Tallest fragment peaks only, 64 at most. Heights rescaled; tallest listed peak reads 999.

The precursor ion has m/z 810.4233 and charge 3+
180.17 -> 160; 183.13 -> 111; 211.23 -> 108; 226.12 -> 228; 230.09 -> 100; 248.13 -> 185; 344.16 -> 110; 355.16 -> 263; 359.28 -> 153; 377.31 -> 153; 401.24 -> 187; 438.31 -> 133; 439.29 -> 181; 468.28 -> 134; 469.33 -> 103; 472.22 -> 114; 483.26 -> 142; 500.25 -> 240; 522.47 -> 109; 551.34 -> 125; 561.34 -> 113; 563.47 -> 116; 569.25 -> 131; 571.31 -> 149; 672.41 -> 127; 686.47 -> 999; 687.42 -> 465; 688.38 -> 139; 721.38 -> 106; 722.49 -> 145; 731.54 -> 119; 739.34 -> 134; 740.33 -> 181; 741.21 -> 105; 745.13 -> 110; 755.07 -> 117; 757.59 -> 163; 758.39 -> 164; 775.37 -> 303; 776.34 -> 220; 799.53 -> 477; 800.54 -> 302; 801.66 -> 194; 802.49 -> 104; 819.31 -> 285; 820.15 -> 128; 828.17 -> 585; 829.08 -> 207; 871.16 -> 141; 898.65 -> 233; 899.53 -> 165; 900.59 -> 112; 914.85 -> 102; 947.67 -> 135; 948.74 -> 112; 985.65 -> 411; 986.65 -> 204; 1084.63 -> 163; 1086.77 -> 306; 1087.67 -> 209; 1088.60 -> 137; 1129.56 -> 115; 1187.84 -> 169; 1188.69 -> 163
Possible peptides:
1) GNNDVAGFPQELTTSVIPLVETK - 99%
Formula: C107H173N27O37
Precursor error: -0.2 ppm
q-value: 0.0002
Protein match: cellulase (Ccel_0920, B8I8Q5)
Protein's organism: Ruminiclostridium cellulolyticum
Measured neutral mass: 2428.248 Da
Fragment ions:
y2 248.13
y3-H2O 359.28
y3 377.31
b4 401.24
a5 472.22
b5-NH3 483.26
b5 500.25
b6 571.31
b13++ 672.41
y6 686.47
y6 M+1 687.42
b15-H2O++ 757.59
b8-NH3 758.39
b8 775.37
y7 799.53
y7 M+1 800.54
y15++ 828.17
y8 898.65
y8 M+1 899.53
y9 985.65
y9 M+1 986.65
y10 1086.77
y10 M+1 1087.67
b11 1129.56
y11 1187.84

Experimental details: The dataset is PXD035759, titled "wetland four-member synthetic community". The sample: organism: Ruminiclostridium cellulolyticum + Desulfovibrio vulgaris + Methanospirillum hungatei + Methanosaeta concilii; strain: H10 + Hildenborough + JF-1 + GP6; material: cells (quad-culture cell pellet); medium: modified VM medium with 10 g/L cellulose. The digest was prepared with trypsin. Spectra were recorded on LTQ Orbitrap Elite using HCD fragmentation. Fragment masses are of low resolution, good to about 0.5 m/z.